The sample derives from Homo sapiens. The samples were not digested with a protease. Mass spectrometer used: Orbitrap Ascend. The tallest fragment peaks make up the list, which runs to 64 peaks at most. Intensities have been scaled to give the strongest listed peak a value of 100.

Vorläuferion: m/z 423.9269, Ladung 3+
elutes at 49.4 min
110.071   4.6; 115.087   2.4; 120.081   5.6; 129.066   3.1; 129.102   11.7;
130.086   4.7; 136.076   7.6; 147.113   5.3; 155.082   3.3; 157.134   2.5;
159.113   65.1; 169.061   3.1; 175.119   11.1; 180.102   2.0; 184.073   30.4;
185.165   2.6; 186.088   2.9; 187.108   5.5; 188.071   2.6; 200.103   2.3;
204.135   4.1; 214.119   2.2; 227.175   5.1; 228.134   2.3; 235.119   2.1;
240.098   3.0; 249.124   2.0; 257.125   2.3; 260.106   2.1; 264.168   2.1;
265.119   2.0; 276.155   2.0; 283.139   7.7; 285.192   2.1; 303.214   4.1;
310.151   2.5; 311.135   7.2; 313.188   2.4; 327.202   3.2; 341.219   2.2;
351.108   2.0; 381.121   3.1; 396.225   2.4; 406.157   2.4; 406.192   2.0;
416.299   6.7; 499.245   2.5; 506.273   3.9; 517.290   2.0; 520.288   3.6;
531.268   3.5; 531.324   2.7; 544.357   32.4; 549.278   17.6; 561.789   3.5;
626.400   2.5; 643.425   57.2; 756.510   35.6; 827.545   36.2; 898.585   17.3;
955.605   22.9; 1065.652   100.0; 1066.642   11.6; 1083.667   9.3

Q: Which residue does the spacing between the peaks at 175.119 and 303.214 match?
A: The gap amounts to 128.095; the matching residue is lysine (K) at residue mass 128.095.

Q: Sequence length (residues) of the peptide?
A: Residues: 12.

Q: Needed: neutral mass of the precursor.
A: Computed: 1268.759 Da. Method: (m/z − 1.00728) × 3.

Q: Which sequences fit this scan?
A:
#1 SVQGAALVQIKR (0.99)

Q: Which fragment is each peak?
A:
| m/z | ion |
|---|---|
| 159.113 | a2 |
| 643.425 | y5 |
| 827.545 | y7 |
| 756.510 | y6 |
| 544.357 | y4 |
| 955.605 | y9 |
| 898.585 | y8 |
| 1066.642 | y10-NH3 |
| 175.119 | y1 |
| 1083.667 | y10 |
| 416.299 | y3 |
| 187.108 | b2 |
| 303.214 | y2 |
| 129.066 | internal-GA |
| 186.088 | internal-QG |
| 626.400 | y5-NH3 |
| 313.188 | internal-GAAL |
| 257.125 | internal-QGA |
| 200.103 | internal-GAA |
| 228.134 | internal-VQ |
| 341.219 | internal-LVQ |
| 264.168 | y4-NH3^2 |

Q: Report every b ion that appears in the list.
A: b2.

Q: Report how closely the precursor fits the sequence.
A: Theoretical m/z = 423.9261, thus error = +1.9 ppm.

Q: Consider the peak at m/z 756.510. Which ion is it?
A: That peak, m/z 756.510, is y6: the last 6 residues (LVQIKR), charge 1+.